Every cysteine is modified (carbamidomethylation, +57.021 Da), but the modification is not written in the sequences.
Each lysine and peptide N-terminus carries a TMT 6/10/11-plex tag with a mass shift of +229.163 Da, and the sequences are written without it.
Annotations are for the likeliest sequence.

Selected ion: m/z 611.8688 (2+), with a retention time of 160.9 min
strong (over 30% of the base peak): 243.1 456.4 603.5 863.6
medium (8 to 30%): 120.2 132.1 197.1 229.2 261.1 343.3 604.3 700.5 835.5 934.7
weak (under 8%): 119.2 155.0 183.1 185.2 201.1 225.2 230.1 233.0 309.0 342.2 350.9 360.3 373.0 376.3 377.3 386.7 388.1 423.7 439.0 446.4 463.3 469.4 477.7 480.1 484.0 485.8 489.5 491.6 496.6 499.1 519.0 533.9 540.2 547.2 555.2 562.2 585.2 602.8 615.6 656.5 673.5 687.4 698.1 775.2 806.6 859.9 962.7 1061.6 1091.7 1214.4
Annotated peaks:
| m/z | ion |
|---|---|
| 132.1 | y1+ +L |
| 261.1 | y2+ +E |
| 360.3 | y3+ +V |
| 343.3 | b1+ +L |
| 456.4 | b2+ +I |
| 603.5 | b3+ +F |
| 700.5 | b4+ +P |
| 863.6 | b5+ +Y |
| 962.7 | b6+ +V |
| 1091.7 | b7+ +E |
| 243.1 | y2-H2O+ |
| 342.2 | y3-H2O+ |
| 835.5 | a5+ |
| 934.7 | a6+ |
| 602.8 | parent-H2O++ |
| 120.2 | imm. F |
First choice: LIFPYVEL 99%
Modifications: only the fixed ones | Error: +1.5 ppm | Backbone bonds with an ion: 7 of 7 | Protein: Isocitrate dehydrogenase [NADP] cytoplasmic (IDH1, O75874) | Organism: Homo sapiens | Neutral mass: 1221.723 Da | Cleavage: one end was not made by the enzyme | Residues the ladder does not order: none

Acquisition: The sample under study is from Homo sapiens. Peptides were produced with trypsin as the protease. How were the spectra acquired? On Orbitrap Fusion, using HCD. Expect fragment mass errors of up to 0.5 m/z.